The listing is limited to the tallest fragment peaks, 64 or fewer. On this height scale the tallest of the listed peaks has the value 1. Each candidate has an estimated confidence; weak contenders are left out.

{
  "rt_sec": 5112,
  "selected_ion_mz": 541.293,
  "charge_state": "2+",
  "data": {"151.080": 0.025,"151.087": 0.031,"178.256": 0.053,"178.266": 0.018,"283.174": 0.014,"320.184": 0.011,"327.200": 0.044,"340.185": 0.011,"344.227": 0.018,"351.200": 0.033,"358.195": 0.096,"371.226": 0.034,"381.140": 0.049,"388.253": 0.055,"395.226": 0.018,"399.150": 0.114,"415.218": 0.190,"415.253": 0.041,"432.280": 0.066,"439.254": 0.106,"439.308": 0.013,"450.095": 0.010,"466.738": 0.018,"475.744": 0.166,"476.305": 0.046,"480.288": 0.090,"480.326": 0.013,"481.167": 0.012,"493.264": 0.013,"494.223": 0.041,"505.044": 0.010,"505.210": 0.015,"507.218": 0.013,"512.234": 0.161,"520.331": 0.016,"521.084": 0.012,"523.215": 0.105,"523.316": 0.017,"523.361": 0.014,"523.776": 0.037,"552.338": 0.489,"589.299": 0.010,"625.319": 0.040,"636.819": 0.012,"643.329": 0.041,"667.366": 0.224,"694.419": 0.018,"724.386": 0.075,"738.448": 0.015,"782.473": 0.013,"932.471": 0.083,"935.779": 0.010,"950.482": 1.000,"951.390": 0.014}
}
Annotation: 340.185 = y3-H2O, 358.195 = y3, 399.150 = int(DGPE), 415.218 = y4, 439.254 = b4, 512.234 = y5-H2O, 552.338 = b5, 625.319 = y6-H2O, 643.329 = y6, 667.366 = b6, 724.386 = b7, 932.471 = b9-H2O, 950.482 = b9
Proposed peptides:
1. IPDILDGPEL [very high, 98%]
PTMs: none
Elemental formula: C49H80N10O17
Theoretical neutral mass: 1080.5703 Da
Intensity explained: 67%
Bond coverage: 5 of 9
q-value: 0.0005
Protein: Interferon-induced 35 kDa protein (IFI35, P80217)
Neutral mass: 1080.571 Da
Order not fixed by the main ion series: I1-I4, P8-E9

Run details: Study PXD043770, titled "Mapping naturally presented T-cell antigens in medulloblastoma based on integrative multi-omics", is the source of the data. Source species: Homo sapiens. Experimental condition: material: brain tumor tissue; clinical group: medulloblastoma; extract: HLA class I immunoprecipitation (W6/32). Sample preparation did not include digestion with a protease. Instrument used: Orbitrap Fusion Lumos. Fragmentation used: CID.